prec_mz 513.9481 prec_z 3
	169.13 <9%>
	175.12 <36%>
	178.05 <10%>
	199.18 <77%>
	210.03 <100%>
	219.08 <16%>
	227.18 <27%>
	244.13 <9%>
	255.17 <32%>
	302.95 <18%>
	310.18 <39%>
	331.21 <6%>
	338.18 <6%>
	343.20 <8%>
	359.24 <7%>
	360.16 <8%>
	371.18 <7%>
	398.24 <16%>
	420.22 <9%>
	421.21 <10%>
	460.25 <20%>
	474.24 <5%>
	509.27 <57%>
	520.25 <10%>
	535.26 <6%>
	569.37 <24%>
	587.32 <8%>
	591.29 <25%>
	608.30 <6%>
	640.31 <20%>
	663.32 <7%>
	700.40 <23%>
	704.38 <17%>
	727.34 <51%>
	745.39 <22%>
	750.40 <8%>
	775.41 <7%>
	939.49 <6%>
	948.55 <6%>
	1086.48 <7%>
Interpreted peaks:
mz,ion
310.18,y2
509.27,y4
640.31,y5
727.34,y6
227.18,b2
569.37,b5
700.40,b6
420.22,y3-H2O
421.21,y3-NH3
398.24,b7-H2O++
199.18,a2
219.08,internal SM
244.13,internal KD
343.20,internal VKD
360.16,internal DML
Leading candidate: LLVKDMLSMAQYK
Probability correct: 99%
Backbone bonds with an ion: 7 of 12
Source protein: Apolipoprotein B-100 (LOC106571178, A0A1S3M854)
Protein's organism: Salmo salar
Measured neutral mass: 1538.822 Da

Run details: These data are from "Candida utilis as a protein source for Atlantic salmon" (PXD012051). Species: Salmo salar. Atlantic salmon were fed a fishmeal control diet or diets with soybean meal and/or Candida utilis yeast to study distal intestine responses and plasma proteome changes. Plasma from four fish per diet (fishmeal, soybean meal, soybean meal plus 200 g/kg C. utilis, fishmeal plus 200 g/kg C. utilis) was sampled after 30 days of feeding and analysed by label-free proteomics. Sample details: material: blood plasma. Cleavage enzyme: trypsin. Tandem mass spectra were obtained on Q Exactive.